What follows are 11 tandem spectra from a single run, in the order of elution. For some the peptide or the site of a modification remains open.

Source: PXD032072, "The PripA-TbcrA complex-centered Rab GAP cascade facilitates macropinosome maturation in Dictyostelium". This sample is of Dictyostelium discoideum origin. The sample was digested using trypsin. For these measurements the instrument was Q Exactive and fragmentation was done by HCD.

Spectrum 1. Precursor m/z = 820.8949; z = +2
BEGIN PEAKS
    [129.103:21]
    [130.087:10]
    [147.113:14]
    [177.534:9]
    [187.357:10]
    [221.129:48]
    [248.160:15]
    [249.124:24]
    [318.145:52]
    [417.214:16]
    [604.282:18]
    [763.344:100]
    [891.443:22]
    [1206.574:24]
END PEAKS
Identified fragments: 763.344 [y7], 318.145 [b3-H2O], 221.129 [a2], 249.124 [b2], 1206.574 [y10], 891.443 [y8], 129.103 [y1-H2O], 417.214 [b4-H2O], 248.160 [y2], 147.113 [y1], 130.087 [y1-NH3]
Proposed peptide: TFSVWEKPSSDETK
Probability correct: 90%
Next best: none
Explained intensity: 90% | Stretches of unproven order: T1-F2, S3-V4, W5-E6, P8-E12

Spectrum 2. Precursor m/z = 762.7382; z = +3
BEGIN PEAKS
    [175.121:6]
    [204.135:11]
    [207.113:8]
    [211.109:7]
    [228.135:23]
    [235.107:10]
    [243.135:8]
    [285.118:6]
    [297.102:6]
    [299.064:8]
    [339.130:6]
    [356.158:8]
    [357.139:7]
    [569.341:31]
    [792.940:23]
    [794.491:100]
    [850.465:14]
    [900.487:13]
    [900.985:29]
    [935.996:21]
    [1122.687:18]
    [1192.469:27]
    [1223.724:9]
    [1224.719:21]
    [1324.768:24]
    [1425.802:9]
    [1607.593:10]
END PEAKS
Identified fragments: 794.491 [y7], 569.341 [y5], 1324.768 [y12], 228.135 [b2], 935.996 [y18^2], 900.487 [y17^2], 1223.724 [y11], 1425.802 [y13], 211.109 [b2-NH3], 175.121 [y1]
Proposed peptide: INSTATDGTTTTTNIPKPTPVR
Probability correct: 90%
Next best: none
Explained intensity: 53% | Stretches of unproven order: I1-N2, S3-T4, T6-T9, T12-I15, P16-K17, P18-V21

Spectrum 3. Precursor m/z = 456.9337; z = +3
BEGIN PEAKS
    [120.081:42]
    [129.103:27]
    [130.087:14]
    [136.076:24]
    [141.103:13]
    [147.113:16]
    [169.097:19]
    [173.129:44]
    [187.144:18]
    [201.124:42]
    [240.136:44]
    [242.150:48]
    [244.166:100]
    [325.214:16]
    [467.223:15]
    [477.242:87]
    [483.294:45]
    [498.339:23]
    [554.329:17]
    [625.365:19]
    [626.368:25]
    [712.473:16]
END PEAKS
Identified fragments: 244.166 [y2], 242.150 [y5^2], 483.294 [y5], 240.136 [int(AAP)], 173.129 [a2], 201.124 [b2], 129.103 [y1-H2O], 625.365 [y7], 169.097 [int(AP)], 554.329 [y6], 147.113 [y1], 130.087 [y1-NH3], 141.103 [int(AP-CO)]
Proposed peptide: VTETVTIAAPAAPK
Probability correct: 90%
Next best: none
Explained intensity: 63% | Stretches of unproven order: V1-T2, E3-I7, P10-A12

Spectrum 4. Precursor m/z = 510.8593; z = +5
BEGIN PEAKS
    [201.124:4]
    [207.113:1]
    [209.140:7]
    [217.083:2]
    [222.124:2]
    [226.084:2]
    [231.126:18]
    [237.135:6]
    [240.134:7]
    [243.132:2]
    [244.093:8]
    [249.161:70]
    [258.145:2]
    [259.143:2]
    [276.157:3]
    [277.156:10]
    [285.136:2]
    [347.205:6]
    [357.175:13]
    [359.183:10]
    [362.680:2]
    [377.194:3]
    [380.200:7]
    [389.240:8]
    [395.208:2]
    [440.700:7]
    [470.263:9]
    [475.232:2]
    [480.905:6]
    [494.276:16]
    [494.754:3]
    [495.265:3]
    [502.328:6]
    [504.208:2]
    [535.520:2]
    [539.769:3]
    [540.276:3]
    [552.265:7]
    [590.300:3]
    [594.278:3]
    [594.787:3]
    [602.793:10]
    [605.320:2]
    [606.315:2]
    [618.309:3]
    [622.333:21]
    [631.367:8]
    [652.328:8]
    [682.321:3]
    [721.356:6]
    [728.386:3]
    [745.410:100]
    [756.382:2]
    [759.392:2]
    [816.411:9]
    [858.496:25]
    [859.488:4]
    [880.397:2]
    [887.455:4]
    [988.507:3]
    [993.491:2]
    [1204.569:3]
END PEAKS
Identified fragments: 622.333 [y5], 494.276 [y4], 602.793 [y11^2], 816.411 [y7], 652.328 [y12^2], 440.700 [b8-H2O^2], 240.134 [b2-H2O], 380.200 [y6^2], 552.265 [y10^2], 480.905 [y13^3], 347.205 [y3], 887.455 [y8], 377.194 [b3-H2O], 494.754 [y9^2], 1204.569 [y11], 594.278 [y11-NH3^2], 988.507 [y9], 618.309 [b6-H2O], 880.397 [b8-H2O], 504.208 [int(PGSFD)], 759.392 [y6], 475.232 [b4-NH3], 993.491 [b9-H2O], 258.145 [b2], 395.208 [b3], 259.143 [y2-NH3]
Proposed peptide: EKHPGSFDIVHVTDTAGHQFATR
Probability correct: 99%
Next best: none
Explained intensity: 29% | Stretches of unproven order: E1-K2, P4-V10, A21-R23
Likely interfering peptide: YINELLEK, charge 2, m/z 511.29; its peaks: 276.157 [y2], 277.156 [b2], 389.240 [y3], 502.328 [y4], 631.367 [y5], 745.410 [y6], 858.496 [y7]

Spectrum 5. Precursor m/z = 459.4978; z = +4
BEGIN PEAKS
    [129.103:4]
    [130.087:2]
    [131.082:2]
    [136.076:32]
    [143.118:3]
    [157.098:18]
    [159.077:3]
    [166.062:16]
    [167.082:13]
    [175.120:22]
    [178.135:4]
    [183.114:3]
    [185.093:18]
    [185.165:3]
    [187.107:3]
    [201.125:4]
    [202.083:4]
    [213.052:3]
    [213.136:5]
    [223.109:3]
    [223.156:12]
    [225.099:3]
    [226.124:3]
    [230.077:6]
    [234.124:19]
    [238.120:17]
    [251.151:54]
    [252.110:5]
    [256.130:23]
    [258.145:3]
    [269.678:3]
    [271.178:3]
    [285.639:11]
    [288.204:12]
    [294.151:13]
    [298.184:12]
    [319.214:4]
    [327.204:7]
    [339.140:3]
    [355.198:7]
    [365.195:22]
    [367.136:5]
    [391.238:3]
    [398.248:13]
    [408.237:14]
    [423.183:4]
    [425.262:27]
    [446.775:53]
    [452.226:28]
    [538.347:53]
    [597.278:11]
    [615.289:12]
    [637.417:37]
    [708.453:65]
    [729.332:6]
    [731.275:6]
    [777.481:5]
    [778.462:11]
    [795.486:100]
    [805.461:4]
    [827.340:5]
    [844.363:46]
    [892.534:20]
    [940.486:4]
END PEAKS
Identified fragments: 795.486 [y7], 708.453 [y6], 251.151 [b2], 538.347 [y4], 446.775 [y8^2], 844.363 [b7], 637.417 [y5], 136.076 [imm(Y)], 452.226 [b4], 425.262 [y3], 256.130 [int(PSA)], 365.195 [b3], 175.120 [y1], 892.534 [y8], 157.098 [int(PS-CO)], 185.093 [int(PS)], 238.120 [int(PSA-H2O)], 408.237 [y3-NH3], 167.082 [int(PS-H2O)], 398.248 [y7^2], 223.156 [a2], 298.184 [y8^3], 288.204 [y2], 615.289 [b5], 778.462 [y7-NH3], 597.278 [b5-H2O], 355.198 [int(VPSA)], 729.332 [b6], 230.077 [int(ND)], 777.481 [y7-H2O], 252.110 [int(HN)], 213.136 [y3^2], 827.340 [b7-NH3], 202.083 [int(NS)], 319.214 [y5^2], 339.140 [int(HNS)], 258.145 [int(SAV)], 159.077 [int(SA)], 271.178 [y2-NH3], 269.678 [y4^2], 131.082 [int(SA-CO)]
Proposed peptide: IHNSYNDVPSAVLHIR
Probability correct: 99%
Next best: none
Explained intensity: 86% | Stretches of unproven order: I1-H2

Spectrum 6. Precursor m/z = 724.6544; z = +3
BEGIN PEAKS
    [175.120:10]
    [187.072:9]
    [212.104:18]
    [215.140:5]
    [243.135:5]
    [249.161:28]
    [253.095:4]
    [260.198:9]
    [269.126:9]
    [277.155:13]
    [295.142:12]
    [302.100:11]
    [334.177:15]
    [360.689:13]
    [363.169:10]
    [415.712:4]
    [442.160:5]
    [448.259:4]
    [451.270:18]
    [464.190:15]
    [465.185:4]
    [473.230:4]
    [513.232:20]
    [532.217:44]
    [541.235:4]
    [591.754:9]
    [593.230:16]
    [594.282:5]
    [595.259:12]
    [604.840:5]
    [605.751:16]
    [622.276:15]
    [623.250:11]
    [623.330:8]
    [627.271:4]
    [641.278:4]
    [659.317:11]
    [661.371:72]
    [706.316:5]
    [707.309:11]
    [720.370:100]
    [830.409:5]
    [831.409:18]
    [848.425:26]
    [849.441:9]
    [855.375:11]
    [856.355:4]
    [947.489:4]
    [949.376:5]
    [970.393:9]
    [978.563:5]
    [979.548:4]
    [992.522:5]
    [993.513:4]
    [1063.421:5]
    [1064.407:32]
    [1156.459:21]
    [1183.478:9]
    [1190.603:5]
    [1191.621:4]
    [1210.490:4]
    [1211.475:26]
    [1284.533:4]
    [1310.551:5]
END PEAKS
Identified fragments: 249.161 [a2], 1156.459 [y10], 513.232 [y4], 334.177 [b3], 277.155 [b2], 659.317 [b8-H2O], 707.309 [y6-NH3], 855.375 [y7], 970.393 [y8], 706.316 [y6-H2O], 243.135 [y2-H2O], 1284.533 [y12], 627.271 [y5]
Proposed peptide: LYGAAGGSPNGAGEDMPNHDEL
Probability correct: 90%
Next best: none
Explained intensity: 19% | Stretches of unproven order: L1-Y2, A4-N10, G11-A12, G13-E14, M16-P17, H19-L22

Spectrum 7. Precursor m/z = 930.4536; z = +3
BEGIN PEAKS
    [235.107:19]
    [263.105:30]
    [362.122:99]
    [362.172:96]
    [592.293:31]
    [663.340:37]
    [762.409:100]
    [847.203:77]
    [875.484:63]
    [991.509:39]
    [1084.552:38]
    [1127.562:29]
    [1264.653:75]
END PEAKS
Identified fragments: 762.409 [y8], 1264.653 [y12], 875.484 [y9], 663.340 [y7], 592.293 [y6], 263.105 [b2], 1127.562 [y21^2], 235.107 [a2]
Proposed peptide: FDGSESWSSSVLDKNQFIVAGSDSVK
Probability correct: 90%
Next best: none
Explained intensity: 52% | Stretches of unproven order: F1-D2, G3-E5, S6-K14, N15-F17, G21-K26

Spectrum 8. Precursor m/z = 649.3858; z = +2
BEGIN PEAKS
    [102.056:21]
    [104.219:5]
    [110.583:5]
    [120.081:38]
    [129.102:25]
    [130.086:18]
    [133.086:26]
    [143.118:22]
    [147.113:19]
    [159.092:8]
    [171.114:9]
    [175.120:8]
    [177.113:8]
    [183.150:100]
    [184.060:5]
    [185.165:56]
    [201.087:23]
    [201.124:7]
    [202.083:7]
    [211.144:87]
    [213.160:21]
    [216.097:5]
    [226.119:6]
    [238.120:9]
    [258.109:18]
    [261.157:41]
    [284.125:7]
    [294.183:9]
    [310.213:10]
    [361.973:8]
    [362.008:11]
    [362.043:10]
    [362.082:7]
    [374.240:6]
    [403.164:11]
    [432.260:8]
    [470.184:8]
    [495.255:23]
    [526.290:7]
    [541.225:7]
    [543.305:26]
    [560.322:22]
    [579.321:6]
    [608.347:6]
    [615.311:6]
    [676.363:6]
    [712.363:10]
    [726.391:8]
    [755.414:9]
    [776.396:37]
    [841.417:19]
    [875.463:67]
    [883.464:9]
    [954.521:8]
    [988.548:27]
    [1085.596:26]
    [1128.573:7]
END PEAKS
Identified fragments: 875.463 [y7], 185.165 [a2], 261.157 [y2], 776.396 [y6], 988.548 [y8], 543.305 [y9^2], 1085.596 [y9], 129.102 [y1-H2O], 560.322 [y4], 213.160 [b2], 147.113 [y1], 130.086 [y1-NH3], 403.164 [int(TDW)], 310.213 [b3], 712.363 [int(PLVTDW)], 159.092 [imm(W)], 526.290 [int(PLVTD)], 374.240 [y3]
Proposed peptide: IVPLVTDWINK
Probability correct: 99%
Next best: none
Explained intensity: 42% | Stretches of unproven order: I1-V2, T6-D7

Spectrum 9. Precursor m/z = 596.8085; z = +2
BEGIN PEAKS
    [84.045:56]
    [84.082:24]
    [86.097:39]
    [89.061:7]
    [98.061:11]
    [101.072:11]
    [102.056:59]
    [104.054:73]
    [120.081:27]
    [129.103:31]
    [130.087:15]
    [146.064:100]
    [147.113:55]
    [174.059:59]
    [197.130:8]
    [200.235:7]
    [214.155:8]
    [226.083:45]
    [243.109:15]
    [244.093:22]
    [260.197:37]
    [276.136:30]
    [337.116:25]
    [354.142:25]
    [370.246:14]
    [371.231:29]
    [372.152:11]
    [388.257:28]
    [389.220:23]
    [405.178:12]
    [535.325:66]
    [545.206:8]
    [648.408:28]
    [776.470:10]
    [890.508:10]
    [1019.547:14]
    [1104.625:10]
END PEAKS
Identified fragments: 146.064 [a1], 104.054 [imm(M)], 535.325 [y4], 174.059 [b1], 102.056 [imm(E)], 84.045 [imm(E-H2O)], 147.113 [y1], 226.083 [int(EN-H2O)], 86.097 [imm(L/I)], 260.197 [y2], 129.103 [y1-H2O], 276.136 [int(FQ)], 371.231 [y3-NH3], 388.257 [y3], 648.408 [y5], 120.081 [imm(F)], 354.142 [int(ENQ-H2O)], 84.082 [imm(K-NH3)], 389.220 [int(QLF)], 244.093 [int(EN)], 243.109 [int(NQ)], 130.087 [y1-NH3], 370.246 [y3-H2O], 1019.547 [y8], 372.152 [int(ENQ)], 101.072 [imm(Q)], 890.508 [y7], 776.470 [y6], 545.206 [b4]
Proposed peptide: [Acetyl]-MENQLFQLK
Probability correct: 99%
Next best: none
Explained intensity: 92% | Stretches of unproven order: none

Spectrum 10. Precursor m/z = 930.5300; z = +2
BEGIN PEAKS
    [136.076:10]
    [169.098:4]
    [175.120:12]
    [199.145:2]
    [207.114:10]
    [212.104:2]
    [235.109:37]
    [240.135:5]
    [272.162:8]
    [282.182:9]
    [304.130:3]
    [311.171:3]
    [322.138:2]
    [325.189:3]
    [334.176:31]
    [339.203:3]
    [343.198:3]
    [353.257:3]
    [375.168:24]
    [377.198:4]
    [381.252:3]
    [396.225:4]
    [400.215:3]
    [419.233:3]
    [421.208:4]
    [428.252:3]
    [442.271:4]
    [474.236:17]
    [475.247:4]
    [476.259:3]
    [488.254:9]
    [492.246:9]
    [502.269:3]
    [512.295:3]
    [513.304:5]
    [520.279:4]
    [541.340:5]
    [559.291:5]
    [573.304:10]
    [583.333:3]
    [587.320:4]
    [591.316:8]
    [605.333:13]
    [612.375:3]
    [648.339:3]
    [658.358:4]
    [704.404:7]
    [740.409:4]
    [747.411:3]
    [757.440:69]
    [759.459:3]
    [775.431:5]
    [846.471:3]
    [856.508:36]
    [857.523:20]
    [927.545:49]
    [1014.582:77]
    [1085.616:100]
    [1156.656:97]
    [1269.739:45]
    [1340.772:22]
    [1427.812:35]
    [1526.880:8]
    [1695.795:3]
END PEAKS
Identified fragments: 1085.616 [y11], 1156.656 [y12], 1014.582 [y10], 757.440 [y7], 927.545 [y9], 1269.739 [y13], 235.109 [b2], 856.508 [y8], 1427.812 [y15], 334.176 [b3], 1340.772 [y14], 175.120 [y1], 207.114 [a2], 573.304 [b6-H2O], 136.076 [imm(Y)], 282.182 [int(PAL)], 272.162 [int(SAL)], 591.316 [b6], 1526.880 [y16], 704.404 [b7], 775.431 [b8], 169.098 [int(PA)], 377.198 [y3], 520.279 [b5], 740.409 [y7-NH3], 476.259 [y4], 846.471 [b9], 339.203 [int(AVPA)], 343.198 [int(SALA)], 583.333 [int(PALVMA)], 512.295 [int(PALVM)], 381.252 [int(VPAL)], 502.269 [b5-H2O], 199.145 [int(VV)]
Proposed peptide: YAVVSALAASAVPALVMAR
Probability correct: 99%
Next best: none
Explained intensity: 81% | Stretches of unproven order: Y1-A2, P13-L15, M17-A18

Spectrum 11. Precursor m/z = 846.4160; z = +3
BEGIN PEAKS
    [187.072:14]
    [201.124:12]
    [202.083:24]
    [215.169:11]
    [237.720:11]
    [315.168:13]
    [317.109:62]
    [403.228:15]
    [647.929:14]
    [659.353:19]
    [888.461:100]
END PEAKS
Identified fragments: 888.461 [y7], 317.109 [b3], 202.083 [b2], 659.353 [y5], 403.228 [y3], 315.168 [int(NSL)], 201.124 [int(LS)]
Proposed peptide: SNDLSDEFNSLVNTITQQQQQK
Probability correct: 60%
Next best: none